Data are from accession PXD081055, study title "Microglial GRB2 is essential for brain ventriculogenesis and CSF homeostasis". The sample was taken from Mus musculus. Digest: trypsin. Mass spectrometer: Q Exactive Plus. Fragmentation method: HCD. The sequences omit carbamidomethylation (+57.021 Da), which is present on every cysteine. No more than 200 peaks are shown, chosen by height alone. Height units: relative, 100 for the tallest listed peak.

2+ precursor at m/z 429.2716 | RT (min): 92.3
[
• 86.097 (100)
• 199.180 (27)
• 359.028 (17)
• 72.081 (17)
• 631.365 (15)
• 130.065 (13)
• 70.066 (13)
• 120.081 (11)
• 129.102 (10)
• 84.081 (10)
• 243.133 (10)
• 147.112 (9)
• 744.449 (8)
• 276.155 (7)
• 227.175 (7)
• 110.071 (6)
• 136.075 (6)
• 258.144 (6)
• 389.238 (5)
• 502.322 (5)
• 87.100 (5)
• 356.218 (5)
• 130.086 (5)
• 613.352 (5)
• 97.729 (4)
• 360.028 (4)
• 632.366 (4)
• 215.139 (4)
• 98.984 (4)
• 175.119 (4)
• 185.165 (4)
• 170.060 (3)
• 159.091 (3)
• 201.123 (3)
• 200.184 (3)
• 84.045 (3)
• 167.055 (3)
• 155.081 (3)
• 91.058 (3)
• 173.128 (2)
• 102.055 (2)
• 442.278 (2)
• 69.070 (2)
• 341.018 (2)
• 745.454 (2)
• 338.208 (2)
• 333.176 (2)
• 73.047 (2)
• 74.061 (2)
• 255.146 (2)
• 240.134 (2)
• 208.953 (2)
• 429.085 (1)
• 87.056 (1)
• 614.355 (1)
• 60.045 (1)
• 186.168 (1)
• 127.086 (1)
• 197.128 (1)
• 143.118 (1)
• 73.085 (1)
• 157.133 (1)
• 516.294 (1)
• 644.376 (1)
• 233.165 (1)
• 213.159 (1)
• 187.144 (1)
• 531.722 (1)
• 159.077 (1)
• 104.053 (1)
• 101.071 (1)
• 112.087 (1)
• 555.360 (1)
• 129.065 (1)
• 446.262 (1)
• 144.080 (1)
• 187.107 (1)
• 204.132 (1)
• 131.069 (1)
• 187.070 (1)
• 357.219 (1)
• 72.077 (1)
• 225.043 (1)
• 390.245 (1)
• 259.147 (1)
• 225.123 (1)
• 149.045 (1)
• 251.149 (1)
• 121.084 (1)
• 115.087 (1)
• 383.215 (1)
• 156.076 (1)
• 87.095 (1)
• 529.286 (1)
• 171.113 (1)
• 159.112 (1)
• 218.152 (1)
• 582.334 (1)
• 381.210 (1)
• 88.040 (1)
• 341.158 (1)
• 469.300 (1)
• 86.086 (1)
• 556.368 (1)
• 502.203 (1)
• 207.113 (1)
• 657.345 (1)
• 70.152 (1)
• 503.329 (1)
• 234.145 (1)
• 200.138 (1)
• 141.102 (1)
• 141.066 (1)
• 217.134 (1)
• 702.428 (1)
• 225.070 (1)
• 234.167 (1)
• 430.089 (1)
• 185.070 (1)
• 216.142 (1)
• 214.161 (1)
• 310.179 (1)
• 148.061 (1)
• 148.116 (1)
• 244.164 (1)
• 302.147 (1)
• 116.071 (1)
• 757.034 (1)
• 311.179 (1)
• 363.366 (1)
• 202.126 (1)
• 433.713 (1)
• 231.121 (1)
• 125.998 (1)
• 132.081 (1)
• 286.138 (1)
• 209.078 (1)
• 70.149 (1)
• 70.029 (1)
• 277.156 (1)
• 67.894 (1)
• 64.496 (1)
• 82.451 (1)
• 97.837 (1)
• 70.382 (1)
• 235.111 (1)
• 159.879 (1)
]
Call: IIEIIEK
How sure: low
Could also be: LIELLEK (low); LIEILEK (very low)
Mass alone cannot separate the I and L versions.
Neutral mass: 856.529 Da
Peak identities under the best match: 84.045 is imm(E-18) | 84.081 is imm(K-17) | 86.097 is imm(L/I) | 87.100 is imm(L/I) isotope | 102.055 is imm(E) | 129.102 is y1-18 | 130.086 is y1-17 | 147.112 is y1 | 148.116 is y1 isotope | 199.180 is a2 | 200.184 is a2 isotope | 215.139 is int(IE-28) | 216.142 is int(IE-28) isotope | 225.123 is int(IE-18) | 227.175 is b2 | 243.133 is int(IE) | 258.144 is y2-18 | 259.147 is y2-18 isotope | 276.155 is y2 | 277.156 is y2 isotope | 338.208 is b3-18 | 356.218 is b3 | 357.219 is b3 isotope | 389.238 is y3 | 390.245 is y3 isotope | 469.300 is b4 | 502.322 is y4 | 503.329 is y4 isotope | 613.352 is y5-18 | 614.355 is y5-18 isotope | 631.365 is y5 | 632.366 is y5 isotope | 744.449 is y6 | 745.454 is y6 isotope